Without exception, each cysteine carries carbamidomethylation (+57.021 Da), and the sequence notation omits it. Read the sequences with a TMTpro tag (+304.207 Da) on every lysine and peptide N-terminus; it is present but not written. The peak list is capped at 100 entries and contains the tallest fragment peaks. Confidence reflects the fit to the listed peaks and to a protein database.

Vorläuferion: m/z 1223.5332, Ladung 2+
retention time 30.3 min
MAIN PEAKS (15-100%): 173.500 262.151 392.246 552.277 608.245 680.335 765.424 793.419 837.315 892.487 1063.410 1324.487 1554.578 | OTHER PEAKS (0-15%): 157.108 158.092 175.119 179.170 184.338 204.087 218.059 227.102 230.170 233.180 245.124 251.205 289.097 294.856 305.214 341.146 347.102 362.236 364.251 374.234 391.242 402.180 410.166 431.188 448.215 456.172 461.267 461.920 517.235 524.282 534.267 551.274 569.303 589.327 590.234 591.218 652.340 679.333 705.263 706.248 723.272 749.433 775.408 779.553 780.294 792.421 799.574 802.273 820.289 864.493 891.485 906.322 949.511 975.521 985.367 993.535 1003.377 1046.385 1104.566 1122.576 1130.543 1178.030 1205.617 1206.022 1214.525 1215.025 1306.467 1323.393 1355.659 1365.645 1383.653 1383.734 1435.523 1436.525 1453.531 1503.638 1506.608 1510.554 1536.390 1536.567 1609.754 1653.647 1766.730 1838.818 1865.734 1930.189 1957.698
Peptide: SCQLVTETCPEGGDCGESR 0.99
PTMs: only the fixed ones; Chemical formula: C89[13C]7H157N27[15N]2O39S3; Monoisotopic mass: 2445.0531 Da; Explained intensity: 84%; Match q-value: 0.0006; From protein: RCG46046 (Astn1, A6ID38); Residues: 706-724; Organism: Rattus norvegicus; Measured neutral mass: 2445.052 Da; Order not fixed by the main ion series: T8-C9, P10-E11, G16-E17
Fragment matches: 157.108: y1-18, 158.092: y1-17, 175.119: y1, 218.059: internal CG, 227.102: internal PE, 245.124: y2-17, 262.151: y2, 289.097: internal CQ, 305.214: cleaved tag, 341.146: internal PEGG, 347.102: internal CGE, 364.251: a1, 392.246: b1, 402.180: internal CQL, 431.188: y4-17, 448.215: y4, 456.172: internal PEGGD, 524.282: a2, 534.267: b2-18, 552.277: b2, 590.234: y5-18, 591.218: y5-17, 608.245: y5, 652.340: a3, 680.335: b3, 705.263: y6-18, 706.248: y6-17, 723.272: y6, 765.424: a4, 775.408: b4-18, 780.294: y7, 793.419: b4, 820.289: y8-17, 837.315: y8, 864.493: a5, 892.487: b5, 975.521: b6-18, 993.535: b6, 1046.385: y10-17, 1063.410: y10, 1104.566: b7-18, 1122.576: b7, 1205.617: b8-18, 1214.525: p-18^2, 1215.025: p-17^2, 1306.467: y12-18, 1324.487: y12, 1355.659: a9, 1365.645: b9-18, 1383.653: b9, 1435.523: y13-18, 1436.525: y13-18 isotope, 1453.531: y13, 1536.567: y14-18, 1554.578: y14, 1609.754: b11, 1653.647: y15, 1766.730: y16, 1838.818: b14

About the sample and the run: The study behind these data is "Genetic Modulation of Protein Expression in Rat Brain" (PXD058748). Origin (species): Rattus norvegicus. The sample was digested using trypsin. Note that the data were acquired on Orbitrap Fusion with HCD fragmentation.